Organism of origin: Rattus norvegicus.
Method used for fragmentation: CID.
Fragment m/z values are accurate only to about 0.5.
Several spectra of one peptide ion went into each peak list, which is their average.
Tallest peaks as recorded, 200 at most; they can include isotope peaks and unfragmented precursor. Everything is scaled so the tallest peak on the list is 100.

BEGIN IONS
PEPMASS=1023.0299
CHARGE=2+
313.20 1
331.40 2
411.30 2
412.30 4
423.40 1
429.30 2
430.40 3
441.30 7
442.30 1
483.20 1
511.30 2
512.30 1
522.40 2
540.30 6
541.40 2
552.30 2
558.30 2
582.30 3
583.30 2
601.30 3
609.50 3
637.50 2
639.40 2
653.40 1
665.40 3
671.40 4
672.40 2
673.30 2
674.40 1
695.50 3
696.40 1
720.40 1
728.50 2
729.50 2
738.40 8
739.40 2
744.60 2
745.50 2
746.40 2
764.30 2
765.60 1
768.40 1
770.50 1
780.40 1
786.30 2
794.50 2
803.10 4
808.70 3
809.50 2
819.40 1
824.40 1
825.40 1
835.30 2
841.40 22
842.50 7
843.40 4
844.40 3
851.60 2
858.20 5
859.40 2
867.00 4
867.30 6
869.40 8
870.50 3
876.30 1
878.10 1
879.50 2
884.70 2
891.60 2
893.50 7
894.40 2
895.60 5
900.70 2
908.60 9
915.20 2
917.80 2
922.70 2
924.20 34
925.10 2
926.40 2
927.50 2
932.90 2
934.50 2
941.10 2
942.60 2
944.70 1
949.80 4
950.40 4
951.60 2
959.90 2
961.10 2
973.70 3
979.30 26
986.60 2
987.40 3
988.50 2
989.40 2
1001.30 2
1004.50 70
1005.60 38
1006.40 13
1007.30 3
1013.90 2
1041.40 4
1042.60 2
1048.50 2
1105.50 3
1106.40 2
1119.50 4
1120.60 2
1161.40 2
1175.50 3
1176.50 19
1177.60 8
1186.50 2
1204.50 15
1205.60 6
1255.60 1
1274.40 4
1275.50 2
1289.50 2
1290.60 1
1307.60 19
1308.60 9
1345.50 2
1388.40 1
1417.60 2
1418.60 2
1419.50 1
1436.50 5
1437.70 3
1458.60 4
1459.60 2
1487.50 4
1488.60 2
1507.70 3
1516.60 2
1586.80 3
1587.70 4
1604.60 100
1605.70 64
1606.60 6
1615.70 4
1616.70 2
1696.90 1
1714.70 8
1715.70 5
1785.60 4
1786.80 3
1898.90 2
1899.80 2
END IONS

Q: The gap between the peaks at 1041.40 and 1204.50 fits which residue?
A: A residue mass of 163.06, that of tyrosine (Y), matches the observed gap of 163.10.

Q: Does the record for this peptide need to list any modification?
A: Negative.

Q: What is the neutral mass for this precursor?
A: 2044.045 Da, calculated as (m/z − 1.00728) × 2.

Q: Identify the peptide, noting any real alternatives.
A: VVGGKPAEMGDYPWQVAIK, probability 0.99

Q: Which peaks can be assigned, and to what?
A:
1604.60: y14
1004.50: y8
1605.70: y14 isotope
1005.60: y8 isotope
924.20: y17 2+
841.40: y7
1307.60: y11
1176.50: y10
1204.50: b12
908.60: b10-H2O
1308.60: y11 isotope
869.40: b9
738.40: b8
1714.70: b16
1177.60: y10 isotope
842.50: y7 isotope
441.30: b5
540.30: y5-H2O
1205.60: b12 isotope
867.00: y15 2+
1041.40: b11
412.30: y4-H2O
1119.50: y9
1615.70: b15
1487.50: b14
870.50: b9 isotope
987.40: y8-NH3
1586.80: y14-H2O
1507.70: y13
739.40: b8 isotope
1616.70: b15 isotope
1186.50: b12-H2O
1418.60: y12-H2O
541.40: y5-H2O isotope
1488.60: b14 isotope
926.40: b10
1042.60: b11 isotope
558.30: y5
1120.60: y9 isotope
927.50: b10 isotope
442.30: b5 isotope
1419.50: y12-H2O isotope

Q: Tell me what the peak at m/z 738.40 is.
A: The peak at m/z 738.40 is the ion b8, which here means the first 8 residues (VVGGKPAE), charge 1+.

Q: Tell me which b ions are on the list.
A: b5, b8, b9, b10, b11, b12, b14, b15 and b16.

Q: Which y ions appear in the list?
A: y5, y7, y8, y9, y10, y11, y13, y14, y15 and y17.

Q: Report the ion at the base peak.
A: Peak at m/z 1604.60, assigned y14: the last 14 residues (PAEMGDYPWQVAIK), charge 1+.